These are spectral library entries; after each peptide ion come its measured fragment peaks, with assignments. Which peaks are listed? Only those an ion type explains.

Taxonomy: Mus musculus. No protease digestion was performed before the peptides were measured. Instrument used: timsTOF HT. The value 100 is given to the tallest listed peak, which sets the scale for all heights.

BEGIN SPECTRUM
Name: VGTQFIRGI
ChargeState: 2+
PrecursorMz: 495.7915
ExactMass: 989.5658
       m/e         RA Annotation
================================
    891.51         54         y8
    873.49          8     y8-H2O
    859.48          2         b8
    834.48         30         y7
    733.44         44         y6
    716.41         12     y6-NH3
    605.38        100         y5
    545.32          2 internal QFIR
    486.79         14 prec-H2O²⁺
    458.31         39         y4
    437.73          3   y8-NH3²⁺
    437.25         40   y8-H2O²⁺
    417.74          2       y7²⁺
    409.23          6   y7-NH3²⁺
    408.74          3   y7-H2O²⁺
    392.73          3   b7-H2O²⁺
    369.18          2     b4-NH3
    368.19          2     b4-H2O
    367.22          3       y6²⁺
    345.22         17         y3
    287.14          2 internal GTQ
    258.14          7         b3
END SPECTRUM
Reliability: 0.99

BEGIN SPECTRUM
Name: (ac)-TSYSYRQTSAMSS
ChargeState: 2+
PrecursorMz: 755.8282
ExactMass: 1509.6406
       m/e         RA Annotation
================================
   1318.57         20        b11
   1187.53        100        b10
   1169.52         14    b10-H2O
   1117.49         23        y10
   1116.50         22         b9
   1029.46         33         b8
   1012.46          8     y9-H2O
    928.42         17         b7
    867.40         20         y8
    800.36         13         b6
    747.32         26 prec-NH3²⁺
    746.81         11 prec-H2O²⁺
    711.29          7         y7
    703.81         11 b12²⁺ isotope
    703.32          9      b12²⁺
    694.29          8  b12-H2O²⁺
    659.79          7      b11²⁺
    585.27         45  b10-H2O²⁺
    559.25         11      y10²⁺
    550.25         23   b9-NH3²⁺
    549.75         19   b9-H2O²⁺
    515.73         10       y9²⁺
    515.23         16       b8²⁺
    506.23         14   b8-H2O²⁺
    482.20         29         y5
    481.20         20         b4
    464.71         12       b7²⁺
    463.19          6     b4-H2O
    394.16         20         b3
    376.15         17     b3-H2O
    324.12         26         y3
    306.11          9     y3-H2O
END SPECTRUM
Reliability: 0.99